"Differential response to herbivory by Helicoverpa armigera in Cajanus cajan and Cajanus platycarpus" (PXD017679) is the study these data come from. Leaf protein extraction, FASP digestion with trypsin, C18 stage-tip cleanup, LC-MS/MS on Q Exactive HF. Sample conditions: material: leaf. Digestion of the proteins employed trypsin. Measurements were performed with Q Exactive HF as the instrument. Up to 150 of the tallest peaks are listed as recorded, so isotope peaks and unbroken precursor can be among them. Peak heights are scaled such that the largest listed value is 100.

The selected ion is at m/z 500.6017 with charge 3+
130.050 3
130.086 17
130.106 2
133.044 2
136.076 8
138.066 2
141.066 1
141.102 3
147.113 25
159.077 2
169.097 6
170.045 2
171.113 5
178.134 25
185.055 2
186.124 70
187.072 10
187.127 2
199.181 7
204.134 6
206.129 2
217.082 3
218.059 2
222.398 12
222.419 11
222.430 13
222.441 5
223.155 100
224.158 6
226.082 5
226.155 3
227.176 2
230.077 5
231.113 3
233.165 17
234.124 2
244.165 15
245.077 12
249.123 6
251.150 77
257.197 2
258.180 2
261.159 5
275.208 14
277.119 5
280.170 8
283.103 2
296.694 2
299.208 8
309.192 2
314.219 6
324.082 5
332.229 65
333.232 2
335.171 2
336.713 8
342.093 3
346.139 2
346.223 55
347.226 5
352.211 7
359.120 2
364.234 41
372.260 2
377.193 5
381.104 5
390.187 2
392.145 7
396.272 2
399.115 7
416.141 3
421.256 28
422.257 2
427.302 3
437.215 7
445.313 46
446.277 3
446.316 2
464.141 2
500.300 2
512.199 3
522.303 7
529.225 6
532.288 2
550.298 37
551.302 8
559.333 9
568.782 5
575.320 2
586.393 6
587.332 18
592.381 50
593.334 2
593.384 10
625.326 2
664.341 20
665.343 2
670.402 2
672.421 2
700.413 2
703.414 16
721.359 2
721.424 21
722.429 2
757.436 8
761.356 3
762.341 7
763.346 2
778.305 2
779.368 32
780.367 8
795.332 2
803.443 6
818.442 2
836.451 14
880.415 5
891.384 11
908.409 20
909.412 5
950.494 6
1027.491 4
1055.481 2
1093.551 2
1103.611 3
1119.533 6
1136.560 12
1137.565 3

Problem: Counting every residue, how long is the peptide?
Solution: A total of 13 residues.

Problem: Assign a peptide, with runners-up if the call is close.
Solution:
1. HIIGENDEFIGKK	99%

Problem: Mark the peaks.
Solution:
- y1-NH3, 130.086
- y1, 147.113
- int GE-CO, 159.077
- int IG, 171.113
- int GK, 186.124
- int GE, 187.072
- int GK iso1, 187.127
- int II-CO, 199.181
- int DE-CO, 217.082
- a2, 223.155
- a2 iso1, 224.158
- int II, 227.176
- int ND, 230.077
- int FI-CO, 233.165
- int DE, 245.077
- int EF-CO, 249.123
- b2, 251.150
- y2-H2O, 257.197
- y2-NH3, 258.180
- int FI, 261.159
- y2, 275.208
- int EF, 277.119
- y5++, 296.694
- int IGK, 299.208
- y3-H2O, 314.219
- y3, 332.229
- y3 iso1, 333.232
- b3-H2O, 346.223
- b3-H2O iso1, 347.226
- y6-H2O++, 352.211
- int END, 359.120
- b3, 364.234
- b7++, 390.187
- int DEF, 392.145
- int GEND, 416.141
- b4, 421.256
- b4 iso1, 422.257
- y4-H2O, 427.302
- y4, 445.313
- int FIGK, 446.277
- y4 iso1, 446.316
- a5, 522.303
- b5-H2O, 532.288
- b5, 550.298
- b5 iso1, 551.302
- y10++, 568.782
- y5, 592.381
- y5 iso1, 593.384
- y11++, 625.326
- b6, 664.341
- b6 iso1, 665.343
- y6-H2O, 703.414
- y6, 721.424
- y6 iso1, 722.429
- b7-H2O, 761.356
- b7-NH3, 762.341
- b7-NH3 iso1, 763.346
- b7, 779.368
- b7 iso1, 780.367
- y7-H2O, 818.442
- y7, 836.451
- a8, 880.415
- b8-NH3, 891.384
- b8, 908.409
- b8 iso1, 909.412
- y8, 950.494
- a9, 1027.491
- b9, 1055.481
- y10-NH3, 1119.533
- y10, 1136.560
- y10 iso1, 1137.565

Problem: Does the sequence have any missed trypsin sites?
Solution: Missed sites: 1, after K12.

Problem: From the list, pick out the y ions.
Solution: y1, y2, y3, y4, y5, y6, y7, y8, y10 and y11.

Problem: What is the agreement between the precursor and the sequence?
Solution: +3.5 ppm, based on a calculated m/z of 500.5999.

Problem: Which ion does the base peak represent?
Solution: At m/z 223.155 the ion is a2, which denotes the first 2 residues (HI), charge 1+, minus CO.